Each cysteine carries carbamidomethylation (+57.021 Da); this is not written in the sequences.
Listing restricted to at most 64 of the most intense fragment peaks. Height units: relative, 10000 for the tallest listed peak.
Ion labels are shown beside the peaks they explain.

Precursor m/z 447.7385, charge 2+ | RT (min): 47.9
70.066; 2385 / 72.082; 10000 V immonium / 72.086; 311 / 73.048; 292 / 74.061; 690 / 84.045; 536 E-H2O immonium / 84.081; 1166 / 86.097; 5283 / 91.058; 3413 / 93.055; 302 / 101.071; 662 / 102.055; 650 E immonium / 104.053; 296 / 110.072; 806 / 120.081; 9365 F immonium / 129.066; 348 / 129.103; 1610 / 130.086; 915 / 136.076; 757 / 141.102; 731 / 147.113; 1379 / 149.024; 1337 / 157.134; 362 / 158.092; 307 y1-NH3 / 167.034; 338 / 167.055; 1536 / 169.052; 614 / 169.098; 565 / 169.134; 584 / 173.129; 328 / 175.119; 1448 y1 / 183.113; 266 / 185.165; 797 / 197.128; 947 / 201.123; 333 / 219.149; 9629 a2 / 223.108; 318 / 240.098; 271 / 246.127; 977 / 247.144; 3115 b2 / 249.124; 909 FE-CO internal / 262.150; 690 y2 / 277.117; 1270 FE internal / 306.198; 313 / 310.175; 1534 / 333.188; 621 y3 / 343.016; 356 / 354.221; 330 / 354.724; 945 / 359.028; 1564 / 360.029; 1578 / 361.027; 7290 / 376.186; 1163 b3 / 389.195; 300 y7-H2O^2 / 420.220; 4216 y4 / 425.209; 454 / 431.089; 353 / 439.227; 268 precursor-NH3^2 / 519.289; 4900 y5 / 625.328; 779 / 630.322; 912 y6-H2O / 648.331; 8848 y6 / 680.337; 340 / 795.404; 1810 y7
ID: VFEVSASR
P(correct): 99%
Also possible: nothing close
Modifications: none
Bonds covered: 7 of 7
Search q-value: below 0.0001
Protein match: Leucine--tRNA ligase, cytoplasmic (Lars1, Q8BMJ2)
Organism: Mus musculus
Neutral mass: 893.462 Da
Order not fixed by the main ion series: none

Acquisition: The sample derives from Mus musculus. Sample details: strain: CT26; tumor type: colorectal cancer; extract: membrane-enriched fraction. The protease used was trypsin. For these measurements the instrument was Q Exactive and fragmentation was done by HCD.